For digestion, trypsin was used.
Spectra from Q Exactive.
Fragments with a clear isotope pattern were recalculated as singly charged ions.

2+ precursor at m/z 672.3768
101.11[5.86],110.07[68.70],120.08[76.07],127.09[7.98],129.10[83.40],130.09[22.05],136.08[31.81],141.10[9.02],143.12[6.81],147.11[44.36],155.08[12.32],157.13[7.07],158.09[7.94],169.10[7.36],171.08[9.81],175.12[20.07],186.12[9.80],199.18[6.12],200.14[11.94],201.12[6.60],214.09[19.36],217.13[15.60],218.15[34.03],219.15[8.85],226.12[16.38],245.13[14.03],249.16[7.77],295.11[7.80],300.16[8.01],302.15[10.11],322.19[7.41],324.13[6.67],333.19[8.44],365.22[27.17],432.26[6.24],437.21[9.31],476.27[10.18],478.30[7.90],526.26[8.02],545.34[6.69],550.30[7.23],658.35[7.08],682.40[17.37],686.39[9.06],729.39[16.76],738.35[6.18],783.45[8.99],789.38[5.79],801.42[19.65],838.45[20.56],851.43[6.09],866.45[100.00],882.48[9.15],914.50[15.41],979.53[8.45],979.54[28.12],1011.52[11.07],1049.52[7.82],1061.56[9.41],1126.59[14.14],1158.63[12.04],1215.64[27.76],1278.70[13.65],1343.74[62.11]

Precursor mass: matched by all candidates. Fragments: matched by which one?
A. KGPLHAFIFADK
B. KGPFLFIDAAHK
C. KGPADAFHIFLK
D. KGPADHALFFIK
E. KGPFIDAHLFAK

Choice E (KGPFIDAHLFAK). Ion matches (b and y): 5 for A, 7 for B, 5 for C, 5 for D and 16 for E.

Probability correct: 99%
Annotated peaks:
  101.11 a1
  110.07 immonium H
  120.08 immonium F
  127.09 GP-28 internal
  129.10 y1-18
  130.09 y1-17
  147.11 y1
  155.08 GP internal
  169.10 b2-17
  186.12 b2
  200.14 y2-18
  201.12 y2-17
  217.13 PF-28 internal
  218.15 y2
  219.15 y2 M+1
  245.13 PF internal
  300.16 IDA internal
  302.15 GPF internal
  322.19 AHL internal
  324.13 DAH internal
  365.22 y3
  437.21 IDAH internal
  478.30 y4
  658.35 b6
  686.39 y6
  729.39 b7
  801.42 y7
  838.45 a8
  866.45 b8
  914.50 y8
  979.54 b9
  1061.56 y9
  1126.59 b10
  1158.63 y10
  1215.64 y11
  1343.74 p